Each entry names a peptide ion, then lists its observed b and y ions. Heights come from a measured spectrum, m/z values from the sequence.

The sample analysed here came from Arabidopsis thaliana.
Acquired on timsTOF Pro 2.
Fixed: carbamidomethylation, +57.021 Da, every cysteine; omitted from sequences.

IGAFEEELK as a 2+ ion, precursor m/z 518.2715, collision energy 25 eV
518.282 92 y4
647.325 86 y5
794.393 85 y6
865.430 60 y7
922.452 100 y8

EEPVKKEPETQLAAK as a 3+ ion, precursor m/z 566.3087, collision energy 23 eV
402.271 39 y4
584.298 100 b10(2+)
631.377 57 y6
711.404 70 b6
719.917 78 y13(2+)
857.473 56 y8
986.515 55 y9
1242.705 52 y11

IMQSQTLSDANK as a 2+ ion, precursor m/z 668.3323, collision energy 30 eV
332.193 66 y3
373.190 68 b3
460.222 49 b4
534.252 51 y5
647.336 46 y6
748.384 100 y7
876.442 59 y8
889.445 55 b8
963.474 65 y9
1004.472 46 b9
1075.509 52 b10
1091.533 33 y10
1222.573 32 y11

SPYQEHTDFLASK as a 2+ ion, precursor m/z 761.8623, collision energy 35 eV
234.145 91 y2
418.266 77 y4
605.257 100 b5
680.361 61 y6
742.315 53 b6
781.409 58 y7
918.468 53 y8
1047.510 54 y9
1105.458 49 b9
1175.569 30 y10
1218.543 66 b10
1289.580 24 b11
1338.632 76 y11
1376.612 29 b12

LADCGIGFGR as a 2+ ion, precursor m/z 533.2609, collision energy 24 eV
300.155 100 b3
379.209 94 y3
436.230 92 y4
606.336 73 y6
766.366 56 y7
881.393 40 y8
952.431 59 y9

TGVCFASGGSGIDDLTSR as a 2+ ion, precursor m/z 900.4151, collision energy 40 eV
363.199 47 y3
418.175 9 b4
476.283 94 y4
565.244 35 b5
591.310 68 y5
636.281 71 b6
706.337 70 y6
837.356 100 b9
876.442 52 y8
1020.496 33 y10
1077.517 37 y11
1164.549 39 y12
1209.521 58 b13
1235.586 65 y13
1382.655 73 y14

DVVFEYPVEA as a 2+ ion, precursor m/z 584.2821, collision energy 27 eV
314.171 58 b3
415.219 83 y4
461.239 78 b4
578.282 85 y5
590.282 90 b5
753.345 79 b6
850.398 70 b7
854.393 100 y7
949.467 56 b8
953.461 46 y8

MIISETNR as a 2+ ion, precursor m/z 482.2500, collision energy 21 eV
358.216 80 b3
390.210 56 y3
445.248 62 b4
519.252 65 y4
606.284 85 y5
719.368 100 y6
832.452 49 y7

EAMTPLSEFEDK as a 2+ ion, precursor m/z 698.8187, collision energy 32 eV
433.175 69 b4
538.251 75 y4
667.293 75 y5
754.325 72 y6
867.409 100 y7
964.462 100 y8
1065.510 68 y9
1196.550 27 y10

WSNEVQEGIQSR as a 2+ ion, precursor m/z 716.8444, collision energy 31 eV
503.294 60 y4
517.204 100 b4
560.315 64 y5
616.273 23 b5
689.358 52 y6
744.331 65 b6
817.416 41 y7
916.485 78 y8
1159.570 33 y10
1246.602 67 y11

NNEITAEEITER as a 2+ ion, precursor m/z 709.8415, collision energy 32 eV
229.093 86 b2
358.136 98 b3
405.209 71 y3
471.220 41 b4
572.267 58 b5
647.336 21 y5
772.347 54 b7
776.378 78 y6
847.416 61 y7
901.390 36 b8
948.463 100 y8
1014.474 59 b9
1061.547 52 y9
1190.590 37 y10

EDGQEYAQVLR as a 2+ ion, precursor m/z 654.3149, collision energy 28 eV
288.203 89 y2
387.271 100 y3
430.157 37 b4
515.330 95 y4
586.367 79 y5
749.430 61 y6
793.300 51 b7
878.473 36 y7
1063.553 63 y9

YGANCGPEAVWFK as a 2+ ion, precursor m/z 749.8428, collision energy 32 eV
480.261 100 y3
579.329 60 y4
650.366 13 y5
876.461 20 y7
933.483 93 y8
1019.425 64 b10
1093.514 32 y9